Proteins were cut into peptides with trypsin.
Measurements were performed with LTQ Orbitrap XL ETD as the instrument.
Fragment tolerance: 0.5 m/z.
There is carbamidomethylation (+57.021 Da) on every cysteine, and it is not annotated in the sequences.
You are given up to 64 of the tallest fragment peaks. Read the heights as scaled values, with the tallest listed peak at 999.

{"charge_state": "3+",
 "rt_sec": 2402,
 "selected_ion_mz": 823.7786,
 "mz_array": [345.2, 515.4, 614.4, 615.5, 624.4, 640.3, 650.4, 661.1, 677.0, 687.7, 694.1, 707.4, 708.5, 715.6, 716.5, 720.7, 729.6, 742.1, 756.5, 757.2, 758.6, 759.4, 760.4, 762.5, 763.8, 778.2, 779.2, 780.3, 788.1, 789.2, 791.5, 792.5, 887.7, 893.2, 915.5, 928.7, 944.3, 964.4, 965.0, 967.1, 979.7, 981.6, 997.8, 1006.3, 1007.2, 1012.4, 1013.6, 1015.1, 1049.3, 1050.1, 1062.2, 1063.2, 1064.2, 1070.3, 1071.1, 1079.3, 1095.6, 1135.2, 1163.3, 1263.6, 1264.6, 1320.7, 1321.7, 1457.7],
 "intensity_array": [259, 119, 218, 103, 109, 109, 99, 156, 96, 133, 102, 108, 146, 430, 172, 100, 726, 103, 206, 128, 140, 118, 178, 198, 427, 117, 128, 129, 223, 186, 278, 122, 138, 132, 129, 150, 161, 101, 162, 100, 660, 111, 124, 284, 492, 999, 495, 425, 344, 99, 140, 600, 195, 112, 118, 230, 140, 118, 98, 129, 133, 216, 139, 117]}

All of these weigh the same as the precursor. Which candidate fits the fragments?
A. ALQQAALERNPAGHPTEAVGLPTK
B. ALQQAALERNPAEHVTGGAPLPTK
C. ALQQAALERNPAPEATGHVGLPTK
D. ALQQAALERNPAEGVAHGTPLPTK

Answer: A, ALQQAALERNPAGHPTEAVGLPTK. Compare the matched b and y ions: 23 for A, 12 for B, 15 for C and 12 for D.

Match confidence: 99%
Ions assigned: 345.2 -> y3; 515.4 -> y5; 614.4 -> y6; 915.5 -> y9; 1012.4 -> y10; 887.7 -> y17^2+; 944.3 -> y18^2+; 979.7 -> y19^2+; 1015.1 -> y20^2+; 1079.3 -> y21^2+; 762.5 -> y22^3+; 981.6 -> b9; 1095.6 -> b10; 1263.6 -> b12; 1320.7 -> b13; 661.1 -> b13^2+; 1457.7 -> b14; 729.6 -> b14^2+; 778.2 -> b15^2+; 893.2 -> b17^2+; 928.7 -> b18^2+; 1063.2 -> b21^2+; 615.5 -> y6 iso1; 1013.6 -> y10 iso1; 1321.7 -> b13 iso1